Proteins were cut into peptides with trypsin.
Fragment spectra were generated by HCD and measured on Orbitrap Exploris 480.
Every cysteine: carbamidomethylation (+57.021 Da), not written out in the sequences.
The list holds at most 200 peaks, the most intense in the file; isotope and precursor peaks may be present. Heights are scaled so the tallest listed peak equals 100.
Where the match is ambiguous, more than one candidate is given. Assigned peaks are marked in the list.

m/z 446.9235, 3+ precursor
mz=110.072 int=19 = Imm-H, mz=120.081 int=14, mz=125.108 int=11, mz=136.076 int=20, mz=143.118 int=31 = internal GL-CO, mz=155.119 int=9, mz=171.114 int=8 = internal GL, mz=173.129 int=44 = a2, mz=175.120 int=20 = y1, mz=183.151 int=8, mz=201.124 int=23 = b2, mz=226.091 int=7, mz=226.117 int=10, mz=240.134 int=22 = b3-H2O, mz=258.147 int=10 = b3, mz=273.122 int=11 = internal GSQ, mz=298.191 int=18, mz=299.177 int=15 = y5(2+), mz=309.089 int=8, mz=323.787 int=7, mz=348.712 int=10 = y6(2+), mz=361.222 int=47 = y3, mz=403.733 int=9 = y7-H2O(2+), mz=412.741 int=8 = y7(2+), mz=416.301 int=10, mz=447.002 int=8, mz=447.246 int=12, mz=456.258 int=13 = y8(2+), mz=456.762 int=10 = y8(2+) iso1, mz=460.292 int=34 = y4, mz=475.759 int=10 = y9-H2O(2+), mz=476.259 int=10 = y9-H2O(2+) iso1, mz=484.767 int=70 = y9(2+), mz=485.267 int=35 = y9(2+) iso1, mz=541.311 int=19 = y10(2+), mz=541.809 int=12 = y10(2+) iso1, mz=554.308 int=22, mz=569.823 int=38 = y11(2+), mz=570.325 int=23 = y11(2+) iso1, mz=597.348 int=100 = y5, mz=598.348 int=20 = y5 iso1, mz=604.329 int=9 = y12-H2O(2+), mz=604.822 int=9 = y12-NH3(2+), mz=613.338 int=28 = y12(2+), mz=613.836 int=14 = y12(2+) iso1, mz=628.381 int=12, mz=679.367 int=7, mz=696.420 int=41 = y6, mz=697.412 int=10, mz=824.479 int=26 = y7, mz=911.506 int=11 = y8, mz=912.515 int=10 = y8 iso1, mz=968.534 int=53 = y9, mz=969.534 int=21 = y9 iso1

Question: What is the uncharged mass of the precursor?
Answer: 1337.749 Da = 3 × (m/z − 1.00728).

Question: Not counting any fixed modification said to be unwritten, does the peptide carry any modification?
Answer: None to report.

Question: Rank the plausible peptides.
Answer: LSGLGSQVHVSVR
How sure: probable, 85%
Also possible: ISGLGSQVHVSVR, outside chance, 15%
The sequence fits with Ile and with Leu.

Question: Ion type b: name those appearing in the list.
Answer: b2 and b3.

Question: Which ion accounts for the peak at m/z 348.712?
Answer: The m/z 348.712 peak is y6(2+), meaning the last 6 residues (VHVSVR), charge 2+.

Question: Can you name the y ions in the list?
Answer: y1, y3, y4, y5, y6, y7, y8, y9, y10, y11 and y12.

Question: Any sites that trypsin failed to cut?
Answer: None were missed.